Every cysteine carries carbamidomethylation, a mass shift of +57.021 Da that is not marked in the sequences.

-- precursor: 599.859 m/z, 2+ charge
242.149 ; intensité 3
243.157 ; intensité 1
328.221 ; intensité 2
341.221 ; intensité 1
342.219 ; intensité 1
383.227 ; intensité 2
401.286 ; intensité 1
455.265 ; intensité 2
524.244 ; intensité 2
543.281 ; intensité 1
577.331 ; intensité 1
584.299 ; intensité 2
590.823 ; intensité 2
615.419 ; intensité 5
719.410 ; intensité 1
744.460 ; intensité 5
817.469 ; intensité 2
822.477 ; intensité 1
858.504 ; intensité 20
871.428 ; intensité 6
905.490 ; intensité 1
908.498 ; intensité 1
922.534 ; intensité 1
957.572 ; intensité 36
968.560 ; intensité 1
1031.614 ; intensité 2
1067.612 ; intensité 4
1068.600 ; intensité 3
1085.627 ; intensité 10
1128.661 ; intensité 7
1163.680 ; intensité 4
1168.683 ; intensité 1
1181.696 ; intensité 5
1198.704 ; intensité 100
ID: IQVNEK(hib)LLR
Confidence: fairly confident, 90%
Close rivals: none
Formula: C53H95N15O16 | Explained intensity: 39% | Bond coverage: 6 of 8 | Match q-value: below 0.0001 | Taxon: Mus musculus | Residues the ladder does not order: L7-R9
Peak identities:
242.149 ; intensité 3 = b2
243.157 ; intensité 1 = ?
328.221 ; intensité 2 = ?
341.221 ; intensité 1 = b3
342.219 ; intensité 1 = ?
383.227 ; intensité 2 = ?
401.286 ; intensité 1 = y3
455.265 ; intensité 2 = b4
524.244 ; intensité 2 = ?
543.281 ; intensité 1 = ?
577.331 ; intensité 1 = ?
584.299 ; intensité 2 = b5
590.823 ; intensité 2 = ?
615.419 ; intensité 5 = y4
719.410 ; intensité 1 = ?
744.460 ; intensité 5 = y5
817.469 ; intensité 2 = ?
822.477 ; intensité 1 = ?
858.504 ; intensité 20 = y6
871.428 ; intensité 6 = ?
905.490 ; intensité 1 = ?
908.498 ; intensité 1 = ?
922.534 ; intensité 1 = ?
957.572 ; intensité 36 = y7
968.560 ; intensité 1 = ?
1031.614 ; intensité 2 = ?
1067.612 ; intensité 4 = y8-H2O
1068.600 ; intensité 3 = y8-NH3
1085.627 ; intensité 10 = y8
1128.661 ; intensité 7 = ?
1163.680 ; intensité 4 = ?
1168.683 ; intensité 1 = ?
1181.696 ; intensité 5 = ?
1198.704 ; intensité 100 = ?

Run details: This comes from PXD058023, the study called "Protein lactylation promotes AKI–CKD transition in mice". The analysed material came from Mus musculus. Experimental condition: material: kidney. Cleaved with trypsin. The instrument was timsTOF Pro. Processing: isotope clusters collapsed and converted to charge 1; other peaks left as measured.